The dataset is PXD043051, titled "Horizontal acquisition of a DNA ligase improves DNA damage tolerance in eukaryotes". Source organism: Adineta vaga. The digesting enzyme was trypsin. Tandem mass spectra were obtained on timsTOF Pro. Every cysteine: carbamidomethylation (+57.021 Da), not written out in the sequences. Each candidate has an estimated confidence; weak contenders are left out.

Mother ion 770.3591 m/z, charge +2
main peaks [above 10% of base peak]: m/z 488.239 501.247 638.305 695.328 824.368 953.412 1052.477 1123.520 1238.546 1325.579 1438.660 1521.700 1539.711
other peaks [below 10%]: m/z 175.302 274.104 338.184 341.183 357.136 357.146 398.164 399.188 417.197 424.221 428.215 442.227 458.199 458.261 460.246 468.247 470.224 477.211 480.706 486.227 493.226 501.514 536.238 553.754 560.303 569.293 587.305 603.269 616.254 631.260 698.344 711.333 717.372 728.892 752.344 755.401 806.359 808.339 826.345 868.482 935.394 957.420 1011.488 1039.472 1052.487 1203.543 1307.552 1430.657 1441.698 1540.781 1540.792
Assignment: TLSDAVEEGHYYR
Chance of being right: 99%
Mods: none
Formula: C67H98N18O24
Calculated mass: 1538.7001 Da
Mass error: +2.3 ppm
Intensity explained: 78%
Precursor neutral mass: 1538.704 Da
Residues whose order the peaks leave open: Y12-R13
Assigned peaks:
274.104: int. SDA
338.184: y2
399.188: b4-H2O
417.197: b4
470.224: b5-H2O
477.211: y7²⁺
488.239: b5
501.247: y3
553.754: y9-NH3²⁺
569.293: b6-H2O
587.305: b6
638.305: y4
695.328: y5
698.344: b7-H2O
806.359: y6-H2O
824.368: y6
953.412: y7
1039.472: b10
1052.477: y8
1123.520: y9
1238.546: y10
1325.579: y11
1438.660: y12
1539.711: precursor